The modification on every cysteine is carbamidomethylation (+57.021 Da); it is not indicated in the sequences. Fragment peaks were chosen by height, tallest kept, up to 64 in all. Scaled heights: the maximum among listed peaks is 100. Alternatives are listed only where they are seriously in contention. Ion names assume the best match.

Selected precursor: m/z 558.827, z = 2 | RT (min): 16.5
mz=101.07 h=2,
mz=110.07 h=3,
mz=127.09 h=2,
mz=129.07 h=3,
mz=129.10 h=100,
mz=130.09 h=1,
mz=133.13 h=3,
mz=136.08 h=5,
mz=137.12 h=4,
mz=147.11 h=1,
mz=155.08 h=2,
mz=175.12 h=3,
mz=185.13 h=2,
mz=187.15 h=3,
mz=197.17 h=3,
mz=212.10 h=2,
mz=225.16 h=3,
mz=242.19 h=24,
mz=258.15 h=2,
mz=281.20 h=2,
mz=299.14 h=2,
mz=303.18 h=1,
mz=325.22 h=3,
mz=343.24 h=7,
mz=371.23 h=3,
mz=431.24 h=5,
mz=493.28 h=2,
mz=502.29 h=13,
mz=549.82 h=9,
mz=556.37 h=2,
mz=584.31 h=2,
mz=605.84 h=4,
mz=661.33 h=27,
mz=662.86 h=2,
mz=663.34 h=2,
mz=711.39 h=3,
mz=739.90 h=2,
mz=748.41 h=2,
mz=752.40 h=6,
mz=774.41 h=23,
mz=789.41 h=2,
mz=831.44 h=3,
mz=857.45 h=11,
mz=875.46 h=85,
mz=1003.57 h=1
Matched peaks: 875.46 [y7] | 661.33 [y5] | 242.19 [b2] | 774.41 [y6] | 502.29 [y8^2] | 857.45 [y7-H2O] | 549.82 [parent-H2O^2] | 343.24 [b3] | 431.24 [y3] | 175.12 [y1] | 325.22 [b3-H2O] | 225.16 [b2-NH3] | 493.28 [y8-H2O^2] | 101.07 [immonium Q] | 1003.57 [y8] | 303.18 [y2]
Ranking:
- LKTITEQQR | almost certain
Mods: none; Molecular formula: C47H85N15O16; Matched intensity: 56%; Bonds covered: 7 of 8; From protein: Regulator of nonsense transcripts 2 (UPF2, Q9HAU5); Location: 178-186; Residues whose order the peaks leave open: T5-E6

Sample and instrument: Organism: Homo sapiens. Sample details: extract: whole proteome; method: triplex SILAC (light/medium/heavy), basic reversed-phase fractionation, Q Exactive; silac mix: light DMSO, medium lenalidomide 1 uM, heavy lenalidomide 10 uM; fraction: 17. The sample was digested using trypsin. Ion dissociation was performed by HCD.